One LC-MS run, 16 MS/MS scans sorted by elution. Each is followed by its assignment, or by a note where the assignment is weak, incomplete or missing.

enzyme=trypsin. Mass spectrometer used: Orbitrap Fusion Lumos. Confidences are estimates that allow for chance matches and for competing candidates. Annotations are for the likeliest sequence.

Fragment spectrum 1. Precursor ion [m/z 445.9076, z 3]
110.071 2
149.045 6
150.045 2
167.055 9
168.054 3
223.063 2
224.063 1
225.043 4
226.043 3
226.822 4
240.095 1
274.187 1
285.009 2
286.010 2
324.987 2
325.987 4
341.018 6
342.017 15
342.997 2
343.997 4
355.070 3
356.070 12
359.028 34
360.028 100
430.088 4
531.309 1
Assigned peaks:
| m/z | ion |
|---|---|
| 531.309 | b2 |
| 110.071 | imm. H |
Candidates, best first:
* [+304.2071]-PQ[+0.9840]HDQLHR - low, 45%

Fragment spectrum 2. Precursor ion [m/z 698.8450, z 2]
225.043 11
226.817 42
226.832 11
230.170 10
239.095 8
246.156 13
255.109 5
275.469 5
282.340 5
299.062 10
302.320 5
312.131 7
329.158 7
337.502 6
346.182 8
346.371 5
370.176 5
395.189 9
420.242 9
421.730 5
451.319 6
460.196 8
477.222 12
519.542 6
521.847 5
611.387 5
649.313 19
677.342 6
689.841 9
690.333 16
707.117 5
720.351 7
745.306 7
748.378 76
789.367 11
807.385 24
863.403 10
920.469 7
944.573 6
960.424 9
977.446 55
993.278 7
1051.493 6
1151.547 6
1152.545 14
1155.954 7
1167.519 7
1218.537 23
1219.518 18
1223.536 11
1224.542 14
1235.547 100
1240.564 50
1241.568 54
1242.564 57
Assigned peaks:
| m/z | ion |
|---|---|
| 346.182 | y3 |
| 477.222 | y4 |
| 677.342 | y6 |
| 748.378 | y7 |
| 863.403 | y8 |
| 977.446 | y9 |
| 420.242 | b1 |
| 649.313 | b3 |
| 720.351 | b4 |
| 807.385 | b5 |
| 920.469 | b6 |
| 1051.493 | b7 |
| 329.158 | y3-NH3 |
| 460.196 | y4-NH3 |
| 960.424 | y9-NH3 |
| 789.367 | b5-H2O |
| 689.841 | parent-H2O++ |
| 690.333 | parent-NH3++ |
Candidates, best first:
* [+304.2071]-DNDASIMGNR - very high, 99%
Organism: Bdellovibrio bacteriovorus; Order not shown by the fragments: G8-R10

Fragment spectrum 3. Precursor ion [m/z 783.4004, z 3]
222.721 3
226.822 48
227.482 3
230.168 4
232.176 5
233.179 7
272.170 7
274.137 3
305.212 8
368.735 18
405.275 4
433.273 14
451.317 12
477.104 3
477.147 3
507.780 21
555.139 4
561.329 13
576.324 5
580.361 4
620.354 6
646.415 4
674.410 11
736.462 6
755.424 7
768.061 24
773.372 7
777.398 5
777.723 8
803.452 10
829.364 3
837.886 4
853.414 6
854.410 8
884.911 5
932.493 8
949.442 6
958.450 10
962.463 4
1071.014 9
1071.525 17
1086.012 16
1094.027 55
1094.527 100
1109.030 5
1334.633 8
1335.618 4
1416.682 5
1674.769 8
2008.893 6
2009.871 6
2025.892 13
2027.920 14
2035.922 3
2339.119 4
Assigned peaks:
| m/z | ion |
|---|---|
| 451.317 | y1 |
| 580.361 | y2 |
| 736.462 | y3 |
| 368.735 | y3++ |
| 507.780 | y5++ |
| 1416.682 | y9 |
| 773.372 | y10++ |
| 1674.769 | y11 |
| 837.886 | y11++ |
| 958.450 | y13++ |
| 433.273 | b1 |
| 561.329 | b2 |
| 674.410 | b3 |
| 803.452 | b4 |
| 932.493 | b5 |
| 1334.633 | b9 |
| 884.911 | b12++ |
| 949.442 | b13++ |
| 829.364 | y11-NH3++ |
| 405.275 | a1 |
| 646.415 | a3 |
| 777.398 | parent-H2O+++ |
| 777.723 | parent-NH3+++ |
| 305.212 | intact tag |
Candidates, best first:
* [+304.2071]-QQIEEATS[+27.9949]DYDREK[+304.2071] - low, 60%
* [+304.2071]-QQIEEAT[+27.9949]SDYDREK[+304.2071] - very low, 30%
The fragments leave the site open.

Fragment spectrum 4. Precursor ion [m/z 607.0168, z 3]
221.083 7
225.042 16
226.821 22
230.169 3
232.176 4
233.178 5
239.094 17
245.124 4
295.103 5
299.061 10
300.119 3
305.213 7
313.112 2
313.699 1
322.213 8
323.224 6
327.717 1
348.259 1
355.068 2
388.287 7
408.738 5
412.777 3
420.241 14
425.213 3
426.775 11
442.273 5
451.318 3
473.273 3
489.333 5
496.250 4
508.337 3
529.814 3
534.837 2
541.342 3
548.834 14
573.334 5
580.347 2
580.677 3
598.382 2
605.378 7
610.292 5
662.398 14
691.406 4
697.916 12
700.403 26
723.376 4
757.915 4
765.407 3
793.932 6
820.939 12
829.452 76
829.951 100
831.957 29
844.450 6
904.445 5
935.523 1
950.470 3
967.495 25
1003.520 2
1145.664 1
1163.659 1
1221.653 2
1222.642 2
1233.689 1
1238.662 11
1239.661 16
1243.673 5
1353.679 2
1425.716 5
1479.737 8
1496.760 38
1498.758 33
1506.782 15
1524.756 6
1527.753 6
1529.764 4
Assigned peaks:
| m/z | ion |
|---|---|
| 425.213 | y3 |
| 496.250 | y4 |
| 610.292 | y5 |
| 723.376 | y6 |
| 967.495 | y8 |
| 700.403 | y9++ |
| 420.241 | b1 |
| 426.775 | b2++ |
| 548.834 | b4++ |
| 605.378 | b5++ |
| 662.398 | b6++ |
| 697.916 | b7++ |
| 245.124 | y2-NH3 |
| 950.470 | y8-NH3 |
| 305.213 | intact tag |
Candidates, best first:
* [+304.2071]-DK[+304.2071]PFLNAYSR - very high, 99%
Order not shown by the fragments: P3-F4, Y8-R10

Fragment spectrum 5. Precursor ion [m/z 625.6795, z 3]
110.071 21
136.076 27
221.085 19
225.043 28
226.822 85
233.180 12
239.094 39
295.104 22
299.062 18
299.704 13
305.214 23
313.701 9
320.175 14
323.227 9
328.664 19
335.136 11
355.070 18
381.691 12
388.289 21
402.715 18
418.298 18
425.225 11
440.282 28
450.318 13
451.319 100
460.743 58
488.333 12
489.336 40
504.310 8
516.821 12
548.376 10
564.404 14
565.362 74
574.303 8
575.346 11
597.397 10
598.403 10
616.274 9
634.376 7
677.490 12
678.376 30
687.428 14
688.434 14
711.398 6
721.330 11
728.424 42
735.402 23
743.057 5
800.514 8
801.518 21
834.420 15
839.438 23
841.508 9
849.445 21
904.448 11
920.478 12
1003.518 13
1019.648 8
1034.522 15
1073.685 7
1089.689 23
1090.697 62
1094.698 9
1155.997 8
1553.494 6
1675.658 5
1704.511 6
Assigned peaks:
| m/z | ion |
|---|---|
| 451.319 | y1 |
| 565.362 | y2 |
| 728.424 | y3 |
| 841.508 | y4 |
| 678.376 | b3 |
| 735.402 | b4 |
| 849.445 | b5 |
| 920.478 | b6 |
| 1034.522 | b7 |
| 711.398 | y3-NH3 |
| 335.136 | YGN internal |
| 136.076 | imm. Y |
| 305.214 | intact tag |
Candidates, best first:
* [+304.2071]-Q[-17.0265]VYGNANLYNK[+304.2071] - moderate, 70%

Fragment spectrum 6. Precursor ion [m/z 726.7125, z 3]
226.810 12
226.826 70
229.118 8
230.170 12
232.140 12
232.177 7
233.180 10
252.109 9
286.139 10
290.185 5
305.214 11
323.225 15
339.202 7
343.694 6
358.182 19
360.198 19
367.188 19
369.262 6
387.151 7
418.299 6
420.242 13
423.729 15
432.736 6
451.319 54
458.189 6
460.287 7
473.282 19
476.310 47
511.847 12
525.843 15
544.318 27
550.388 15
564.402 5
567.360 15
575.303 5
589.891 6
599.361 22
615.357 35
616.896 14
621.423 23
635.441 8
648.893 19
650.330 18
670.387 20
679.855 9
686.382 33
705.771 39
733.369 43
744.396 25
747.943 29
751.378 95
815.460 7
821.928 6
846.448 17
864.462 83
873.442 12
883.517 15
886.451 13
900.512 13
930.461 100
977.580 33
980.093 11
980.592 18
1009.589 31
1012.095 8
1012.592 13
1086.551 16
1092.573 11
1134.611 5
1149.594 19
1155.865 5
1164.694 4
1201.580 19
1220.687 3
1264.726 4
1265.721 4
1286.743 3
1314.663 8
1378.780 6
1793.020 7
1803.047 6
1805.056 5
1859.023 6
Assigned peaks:
| m/z | ion |
|---|---|
| 232.140 | y2 |
| 360.198 | y3 |
| 473.282 | y4 |
| 544.318 | y5 |
| 615.357 | y6 |
| 744.396 | y7 |
| 873.442 | y8 |
| 930.461 | y9 |
| 1086.551 | y11 |
| 1201.580 | y12 |
| 1314.663 | y13 |
| 420.242 | b1 |
| 650.330 | b3 |
| 751.378 | b4 |
| 864.462 | b5 |
| 1092.573 | b7 |
| 1149.594 | b8 |
| 733.369 | b4-H2O |
| 846.448 | b5-H2O |
| 229.118 | ID internal |
| 286.139 | IDG internal |
| 387.151 | GEEA internal |
| 305.214 | intact tag |
Candidates, best first:
* [+304.2071]-DT[+27.9949]TTIIDGVGEEAAIQGR - low, 45%
* [+304.2071]-DTT[+27.9949]TIIDGVGEEAAIQGR - low, 45%
The fragments leave the site open.

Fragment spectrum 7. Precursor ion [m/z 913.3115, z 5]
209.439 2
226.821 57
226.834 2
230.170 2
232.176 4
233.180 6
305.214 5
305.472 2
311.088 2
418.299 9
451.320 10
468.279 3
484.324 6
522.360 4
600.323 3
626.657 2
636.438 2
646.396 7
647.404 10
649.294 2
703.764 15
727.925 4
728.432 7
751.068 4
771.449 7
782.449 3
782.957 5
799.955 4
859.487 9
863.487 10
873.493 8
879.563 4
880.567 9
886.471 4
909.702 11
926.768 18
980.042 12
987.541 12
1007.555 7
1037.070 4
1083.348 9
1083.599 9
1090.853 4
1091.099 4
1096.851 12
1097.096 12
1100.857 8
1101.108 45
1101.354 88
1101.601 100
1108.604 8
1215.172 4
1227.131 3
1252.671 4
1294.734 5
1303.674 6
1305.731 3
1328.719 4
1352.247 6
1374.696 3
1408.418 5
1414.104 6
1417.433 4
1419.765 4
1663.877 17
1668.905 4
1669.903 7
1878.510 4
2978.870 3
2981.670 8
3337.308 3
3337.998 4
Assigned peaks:
| m/z | ion |
|---|---|
| 484.324 | y4 |
| 782.449 | y12++ |
| 703.764 | y14+++ |
| 1294.734 | y18++ |
| 863.487 | y18+++ |
| 1352.247 | y19++ |
| 1007.555 | y22+++ |
| 1305.731 | y27+++ |
| 418.299 | b1 |
| 647.404 | b3 |
| 859.487 | b5 |
| 646.396 | b6++ |
| 727.925 | b7++ |
| 771.449 | b8++ |
| 799.955 | b9++ |
| 873.493 | b10++ |
| 987.541 | b12++ |
| 1227.131 | b16++ |
| 909.702 | parent-NH3^5 |
| 305.214 | intact tag |
| 728.432 | b7++ iso1 |
| 782.957 | y12++ iso1 |
Candidates, best first:
* [+304.2071]-ITQPDK[+304.2071]YSGFLN[+0.9840]NYSDLK[+304.2071]ETTSATGK[+304.2071]PVLR via the M+1 peak - high, 90%
Order not shown by the fragments: T2-Q3, P4-D5, N13-D16, L17-K18, E19-K26, P27-R30

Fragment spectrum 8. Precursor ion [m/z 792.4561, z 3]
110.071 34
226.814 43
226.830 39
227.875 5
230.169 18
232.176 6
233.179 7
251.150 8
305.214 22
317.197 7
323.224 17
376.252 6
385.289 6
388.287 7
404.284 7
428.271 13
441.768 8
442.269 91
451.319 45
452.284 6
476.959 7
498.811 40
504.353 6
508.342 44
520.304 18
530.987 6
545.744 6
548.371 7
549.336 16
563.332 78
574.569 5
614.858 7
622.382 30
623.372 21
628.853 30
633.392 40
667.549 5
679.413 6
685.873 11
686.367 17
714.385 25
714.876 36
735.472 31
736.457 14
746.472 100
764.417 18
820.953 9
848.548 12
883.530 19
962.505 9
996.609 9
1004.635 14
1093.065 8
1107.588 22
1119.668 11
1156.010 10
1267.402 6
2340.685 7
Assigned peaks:
| m/z | ion |
|---|---|
| 451.319 | y1 |
| 508.342 | y2 |
| 622.382 | y3 |
| 735.472 | y4 |
| 848.548 | y5 |
| 1004.635 | y7 |
| 1119.668 | y8 |
| 520.304 | b2 |
| 633.392 | b3 |
| 746.472 | b4 |
| 883.530 | b5 |
| 442.269 | b5++ |
| 996.609 | b6 |
| 498.811 | b6++ |
| 563.332 | b7++ |
| 628.853 | b8++ |
| 686.367 | b9++ |
| 714.876 | b10++ |
| 764.417 | b11++ |
| 820.953 | b12++ |
| 251.150 | LH internal |
| 110.071 | imm. H |
| 305.214 | intact tag |
Candidates, best first:
* [+304.2071]-NTILHLEMN[+0.9840]GVILNGK[+304.2071] - very high, 99%
Organism: Bdellovibrio bacteriovorus; Order not shown by the fragments: N1-T2

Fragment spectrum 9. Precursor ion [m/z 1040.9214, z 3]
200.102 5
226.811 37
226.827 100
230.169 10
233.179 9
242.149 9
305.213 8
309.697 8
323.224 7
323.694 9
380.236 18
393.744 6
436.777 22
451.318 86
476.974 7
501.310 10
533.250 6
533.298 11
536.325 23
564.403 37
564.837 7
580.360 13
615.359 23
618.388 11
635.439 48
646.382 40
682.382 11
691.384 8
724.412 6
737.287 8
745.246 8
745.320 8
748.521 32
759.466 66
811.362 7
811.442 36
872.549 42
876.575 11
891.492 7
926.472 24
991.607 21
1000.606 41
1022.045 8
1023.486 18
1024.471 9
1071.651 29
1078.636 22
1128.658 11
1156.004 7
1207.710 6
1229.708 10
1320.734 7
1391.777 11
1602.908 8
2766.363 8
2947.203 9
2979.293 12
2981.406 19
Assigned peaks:
| m/z | ion |
|---|---|
| 451.318 | y1 |
| 564.403 | y2 |
| 635.439 | y3 |
| 748.521 | y4 |
| 876.575 | y5 |
| 991.607 | y6 |
| 1078.636 | y7 |
| 1320.734 | y9 |
| 1391.777 | y10 |
| 533.298 | b2 |
| 646.382 | b3 |
| 759.466 | b4 |
| 872.549 | b5 |
| 1000.606 | b6 |
| 1071.651 | b7 |
| 1128.658 | b8 |
| 1229.708 | b9 |
| 618.388 | a3 |
| 200.102 | QA internal |
| 242.149 | LQ internal |
| 305.213 | intact tag |
Candidates, best first:
* [+304.2071]-NNILLQAGTSTLAQANQSN[+0.9840]QLALK[+304.2071] - high, 95%
* [+304.2071]-NNILLQAGTSTLAQANQSNQ[+0.9840]LALK[+304.2071] - very low, 5%
The fragments leave the site open.
Order not shown by the fragments: N1-N2, S10-Q14, N16-Q17

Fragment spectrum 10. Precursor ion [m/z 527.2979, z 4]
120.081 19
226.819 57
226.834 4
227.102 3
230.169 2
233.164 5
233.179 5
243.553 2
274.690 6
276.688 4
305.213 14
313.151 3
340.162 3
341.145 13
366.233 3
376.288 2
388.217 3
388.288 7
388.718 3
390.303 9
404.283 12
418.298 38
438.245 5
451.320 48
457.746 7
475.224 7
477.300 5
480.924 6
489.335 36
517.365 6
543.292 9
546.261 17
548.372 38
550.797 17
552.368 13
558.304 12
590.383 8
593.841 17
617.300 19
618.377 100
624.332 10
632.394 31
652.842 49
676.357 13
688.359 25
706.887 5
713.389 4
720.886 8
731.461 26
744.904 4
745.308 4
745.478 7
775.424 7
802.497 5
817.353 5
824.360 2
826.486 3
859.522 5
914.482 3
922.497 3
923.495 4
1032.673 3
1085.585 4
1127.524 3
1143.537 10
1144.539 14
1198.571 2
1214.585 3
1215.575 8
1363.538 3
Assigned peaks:
| m/z | ion |
|---|---|
| 451.320 | y1 |
| 552.368 | y2 |
| 276.688 | y2++ |
| 914.482 | y5 |
| 457.746 | y5++ |
| 550.797 | y7++ |
| 624.332 | y8++ |
| 652.842 | y9++ |
| 688.359 | y10++ |
| 744.904 | y11++ |
| 418.298 | b1 |
| 489.335 | b2 |
| 618.377 | b3 |
| 731.461 | b4 |
| 802.497 | b5 |
| 859.522 | b6 |
| 390.303 | a1 |
| 590.383 | a3 |
| 120.081 | imm. F |
| 305.213 | intact tag |
Candidates, best first:
* [+304.2071]-IAELAGFSVPENTK[+304.2071] plus a sodium ion in place of a proton (+21.982 Da), site not determined - high, 90%

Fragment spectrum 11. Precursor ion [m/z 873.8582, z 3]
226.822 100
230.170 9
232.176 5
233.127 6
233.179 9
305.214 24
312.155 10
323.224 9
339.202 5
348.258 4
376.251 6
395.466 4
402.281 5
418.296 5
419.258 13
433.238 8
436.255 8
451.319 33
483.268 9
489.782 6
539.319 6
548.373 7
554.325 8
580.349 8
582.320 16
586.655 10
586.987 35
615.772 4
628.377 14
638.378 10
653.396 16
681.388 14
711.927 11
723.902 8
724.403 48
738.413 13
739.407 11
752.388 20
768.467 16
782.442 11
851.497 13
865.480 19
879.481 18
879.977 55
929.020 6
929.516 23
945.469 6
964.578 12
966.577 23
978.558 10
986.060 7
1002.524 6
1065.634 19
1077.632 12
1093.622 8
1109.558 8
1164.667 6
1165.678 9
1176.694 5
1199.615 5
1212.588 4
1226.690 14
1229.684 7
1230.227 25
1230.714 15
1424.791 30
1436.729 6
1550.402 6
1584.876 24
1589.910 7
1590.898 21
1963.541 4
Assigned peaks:
| m/z | ion |
|---|---|
| 451.319 | y1 |
| 376.251 | b1 |
| 580.349 | b3 |
| 752.388 | b5 |
| 865.480 | b6 |
| 978.558 | b7 |
| 1077.632 | b8 |
| 1176.694 | b9 |
| 348.258 | a1 |
| 305.214 | intact tag |
Candidates, best first:
* [+304.2071]-AGFGDLIVVTTVEK[+304.2071]EK[+304.2071] via the M+1 peak - high, 90%
Organism: Bdellovibrio bacteriovorus; Order not shown by the fragments: G2-F3, G4-D5, T10-E15

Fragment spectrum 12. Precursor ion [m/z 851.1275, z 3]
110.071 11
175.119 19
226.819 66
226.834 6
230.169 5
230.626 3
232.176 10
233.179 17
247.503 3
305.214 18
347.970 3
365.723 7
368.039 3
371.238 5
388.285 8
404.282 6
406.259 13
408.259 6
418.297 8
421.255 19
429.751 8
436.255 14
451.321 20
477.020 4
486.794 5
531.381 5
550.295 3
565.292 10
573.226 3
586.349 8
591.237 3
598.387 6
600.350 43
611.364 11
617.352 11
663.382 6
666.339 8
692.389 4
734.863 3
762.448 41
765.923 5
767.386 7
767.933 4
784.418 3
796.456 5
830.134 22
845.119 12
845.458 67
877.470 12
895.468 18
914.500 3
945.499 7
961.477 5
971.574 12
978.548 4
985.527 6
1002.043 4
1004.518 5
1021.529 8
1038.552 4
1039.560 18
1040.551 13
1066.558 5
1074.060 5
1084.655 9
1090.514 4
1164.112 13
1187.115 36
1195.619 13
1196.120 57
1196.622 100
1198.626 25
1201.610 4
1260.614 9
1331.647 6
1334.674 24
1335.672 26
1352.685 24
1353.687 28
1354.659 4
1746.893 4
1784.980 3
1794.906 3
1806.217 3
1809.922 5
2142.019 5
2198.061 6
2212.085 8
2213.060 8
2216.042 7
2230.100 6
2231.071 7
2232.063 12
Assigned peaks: nothing assigned
Candidates, best first: not identified

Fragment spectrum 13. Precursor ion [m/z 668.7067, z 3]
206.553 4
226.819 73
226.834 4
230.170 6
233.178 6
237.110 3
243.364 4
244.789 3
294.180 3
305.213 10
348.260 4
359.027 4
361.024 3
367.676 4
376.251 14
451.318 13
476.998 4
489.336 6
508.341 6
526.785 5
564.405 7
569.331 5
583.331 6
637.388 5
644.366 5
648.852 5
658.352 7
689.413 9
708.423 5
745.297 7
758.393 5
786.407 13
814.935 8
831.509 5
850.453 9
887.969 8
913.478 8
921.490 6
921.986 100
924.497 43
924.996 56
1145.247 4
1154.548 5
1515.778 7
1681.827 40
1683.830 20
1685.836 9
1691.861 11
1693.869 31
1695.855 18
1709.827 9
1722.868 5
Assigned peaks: nothing assigned
Candidates, best first: none found

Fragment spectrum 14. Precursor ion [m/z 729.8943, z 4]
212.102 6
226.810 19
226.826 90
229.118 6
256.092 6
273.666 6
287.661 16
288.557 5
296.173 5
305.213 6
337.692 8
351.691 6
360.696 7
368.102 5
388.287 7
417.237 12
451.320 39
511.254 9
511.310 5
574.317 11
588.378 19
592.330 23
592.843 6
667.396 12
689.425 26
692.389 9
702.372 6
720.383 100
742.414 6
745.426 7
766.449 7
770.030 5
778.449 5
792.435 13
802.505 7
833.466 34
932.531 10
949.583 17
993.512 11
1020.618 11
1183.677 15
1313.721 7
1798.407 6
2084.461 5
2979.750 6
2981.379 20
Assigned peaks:
| m/z | ion |
|---|---|
| 451.320 | y1 |
| 588.378 | y2 |
| 689.425 | y3 |
| 802.505 | y4 |
| 949.583 | y5 |
| 1020.618 | y6 |
| 1183.677 | y7 |
| 792.435 | y11++ |
| 592.330 | b3 |
| 720.383 | b4 |
| 833.466 | b5 |
| 932.531 | b6 |
| 574.317 | b3-H2O |
| 702.372 | b4-H2O |
| 692.389 | a4 |
| 229.118 | VE internal |
| 305.213 | intact tag |
Candidates, best first:
* [+304.2071]-S[+27.9949]ATQLVDSAQTAVEYAFLTHK[+304.2071] - low, 60%
* [+304.2071]-SAT[+27.9949]QLVDSAQTAVEYAFLTHK[+304.2071] - very low, 30%
The fragments leave the site open.
Organism: Bdellovibrio bacteriovorus

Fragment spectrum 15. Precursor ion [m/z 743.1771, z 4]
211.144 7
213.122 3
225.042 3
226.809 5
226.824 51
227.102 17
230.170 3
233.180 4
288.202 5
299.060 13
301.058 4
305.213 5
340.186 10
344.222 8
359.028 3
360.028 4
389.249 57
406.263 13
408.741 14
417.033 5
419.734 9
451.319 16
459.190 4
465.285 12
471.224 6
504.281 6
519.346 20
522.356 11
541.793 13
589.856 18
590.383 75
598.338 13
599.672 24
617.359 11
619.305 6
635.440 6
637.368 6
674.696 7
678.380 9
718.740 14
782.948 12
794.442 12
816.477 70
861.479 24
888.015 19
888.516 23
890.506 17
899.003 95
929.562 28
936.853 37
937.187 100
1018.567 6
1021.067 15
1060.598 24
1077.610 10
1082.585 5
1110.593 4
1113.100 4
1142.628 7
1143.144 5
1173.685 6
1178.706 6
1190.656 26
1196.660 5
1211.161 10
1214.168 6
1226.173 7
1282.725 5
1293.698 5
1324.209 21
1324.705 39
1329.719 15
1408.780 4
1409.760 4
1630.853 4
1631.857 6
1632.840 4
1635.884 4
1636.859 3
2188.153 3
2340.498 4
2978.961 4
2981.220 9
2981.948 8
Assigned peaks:
| m/z | ion |
|---|---|
| 288.202 | y2 |
| 389.249 | y3 |
| 504.281 | y4 |
| 617.359 | y5 |
| 1178.706 | y7 |
| 589.856 | y7++ |
| 899.003 | y13++ |
| 599.672 | y13+++ |
| 637.368 | y14+++ |
| 1021.067 | y15++ |
| 1077.610 | y16++ |
| 718.740 | y16+++ |
| 1190.656 | y18++ |
| 1226.173 | y19++ |
| 1282.725 | y20++ |
| 406.263 | b1 |
| 519.346 | b2 |
| 590.383 | b3 |
| 816.477 | b5 |
| 929.562 | b6 |
| 1060.598 | b7 |
| 1173.685 | b8 |
| 211.144 | IP internal |
| 227.102 | PE internal |
| 340.186 | PEI internal |
| 471.224 | PEIM internal |
| 619.305 | PLVATD[+21.9819] internal |
| 305.213 | intact tag |
Candidates, best first:
* [+304.2071]-TLAPEIMIPLVATDK[+304.2071]ELDTLR with a sodium ion in place of a proton (+21.982 Da) (unlocalised) - high, 90%
Organism: Bdellovibrio bacteriovorus

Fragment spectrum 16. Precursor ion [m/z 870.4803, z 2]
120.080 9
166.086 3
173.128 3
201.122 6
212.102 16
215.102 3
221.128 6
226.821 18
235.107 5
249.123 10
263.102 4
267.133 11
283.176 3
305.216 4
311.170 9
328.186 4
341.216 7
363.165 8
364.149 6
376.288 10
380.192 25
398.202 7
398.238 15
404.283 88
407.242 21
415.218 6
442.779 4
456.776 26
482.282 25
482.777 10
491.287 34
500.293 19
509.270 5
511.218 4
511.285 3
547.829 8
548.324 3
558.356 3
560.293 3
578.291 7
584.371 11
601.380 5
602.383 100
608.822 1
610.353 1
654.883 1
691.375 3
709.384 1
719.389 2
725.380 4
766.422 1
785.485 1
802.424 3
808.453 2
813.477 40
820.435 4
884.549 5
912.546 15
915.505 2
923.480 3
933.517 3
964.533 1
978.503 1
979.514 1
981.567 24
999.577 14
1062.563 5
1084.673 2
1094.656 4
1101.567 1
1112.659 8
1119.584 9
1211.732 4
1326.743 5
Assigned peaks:
| m/z | ion |
|---|---|
| 166.086 | y1 |
| 267.133 | y2 |
| 404.283 | b1 |
| 602.383 | b3 |
| 813.477 | b5 |
| 912.546 | b6 |
| 999.577 | b7 |
| 1112.659 | b8 |
| 1211.732 | b9 |
| 249.123 | y2-H2O |
| 511.218 | y4-H2O |
| 584.371 | b3-H2O |
| 981.567 | b7-H2O |
| 1094.656 | b8-H2O |
| 376.288 | a1 |
| 785.485 | a5 |
| 884.549 | a6 |
| 1084.673 | a8 |
| 173.128 | SL-CO internal |
| 201.122 | SL internal |
| 212.102 | PN internal |
| 215.102 | VD internal |
| 235.107 | DF-CO internal |
| 263.102 | DF internal |
| 311.170 | PNV internal |
| 328.186 | LVD internal |
| 364.149 | DFT internal |
| 398.202 | PNVS internal |
| 415.218 | SLVD internal |
| 509.270 | PTPNV internal |
| 511.285 | PNVSL internal |
| 610.353 | PNVSLV internal |
| 120.080 | imm. F |
| 305.216 | intact tag |
Candidates, best first:
* [+304.2071]-VPTPNVSLVDFTF - very high, 99%
Organism: Bdellovibrio bacteriovorus; Order not shown by the fragments: P2-T3, P4-N5, D10-F11